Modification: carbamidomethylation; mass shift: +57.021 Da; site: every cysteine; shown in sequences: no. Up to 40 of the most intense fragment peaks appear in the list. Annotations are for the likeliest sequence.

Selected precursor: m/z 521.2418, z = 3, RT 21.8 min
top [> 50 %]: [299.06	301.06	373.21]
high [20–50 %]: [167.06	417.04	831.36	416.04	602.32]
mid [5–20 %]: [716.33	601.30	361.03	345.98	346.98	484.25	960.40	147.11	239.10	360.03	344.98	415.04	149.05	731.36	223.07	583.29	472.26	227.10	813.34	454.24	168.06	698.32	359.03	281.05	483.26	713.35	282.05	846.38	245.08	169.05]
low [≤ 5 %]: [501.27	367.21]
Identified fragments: 147.11 [y1], 373.21 [y3], 501.27 [y4], 602.32 [y5], 731.36 [y6], 846.38 [y7], 472.26 [b4], 601.30 [b5], 716.33 [b6], 831.36 [b7], 960.40 [b8], 483.26 [y4-18], 484.25 [y4-17], 713.35 [y6-18], 367.21 [b3-18], 454.24 [b4-18], 583.29 [b5-18], 698.32 [b6-18], 813.34 [b7-18]
Candidate: ERVSEDDETQPEK (near certain)
Modified residues: none; Formula: C62H100N18O29; Monoisotopic mass: 1560.6904 Da; Precursor error: +8.4 ppm; Bonds covered: 8 of 12; Protein match: Sterile alpha motif domain-containing protein 15 (SAMD15, Q9P1V8); Protein positions: 522-534; Observed mass: 1560.704 Da; Residues whose order the peaks leave open: E1-S4, P11-E12

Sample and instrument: The sample is from Homo sapiens. The proteins underwent trypsin digestion. Fragmentation was done with HCD.